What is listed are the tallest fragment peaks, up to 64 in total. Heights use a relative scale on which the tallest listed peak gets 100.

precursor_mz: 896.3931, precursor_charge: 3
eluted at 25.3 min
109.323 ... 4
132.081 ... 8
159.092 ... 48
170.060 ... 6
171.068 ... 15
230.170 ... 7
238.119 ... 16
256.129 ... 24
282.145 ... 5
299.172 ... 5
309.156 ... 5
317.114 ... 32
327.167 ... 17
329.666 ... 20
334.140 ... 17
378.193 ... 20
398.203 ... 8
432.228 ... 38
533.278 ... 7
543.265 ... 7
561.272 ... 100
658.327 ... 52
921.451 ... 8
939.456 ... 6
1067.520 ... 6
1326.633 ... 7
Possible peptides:
#1 (tmt)-SDEPPPSQTSAPSAAAAADDEEWE (90%)
Monoisotopic mass: 2686.1721 Da | Precursor error: -5.4 ppm | Neutral mass: 2686.157 Da | Order not fixed by the main ion series: S1-D2, P5-S7, T9-A11, P12-E22, W23-E24
What each peak is:
159.092,imm(W)
230.170,cleaved tag
238.119,int(SAP-H2O)
256.129,int(SAP)
282.145,int(PPS)
327.167,int(APSA)
334.140,y2+
398.203,int(PSAAA)
432.228,b2+
533.278,a3+
543.265,b3-H2O+
561.272,b3+
658.327,b4+
921.451,b7-H2O+
939.456,b7+
1067.520,b8+
1326.633,b11+

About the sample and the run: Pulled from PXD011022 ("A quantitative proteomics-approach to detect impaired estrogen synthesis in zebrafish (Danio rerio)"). This one is from Danio rerio. Enzymatic digestion was performed using trypsin. The experiment used Q Exactive as its mass spectrometer.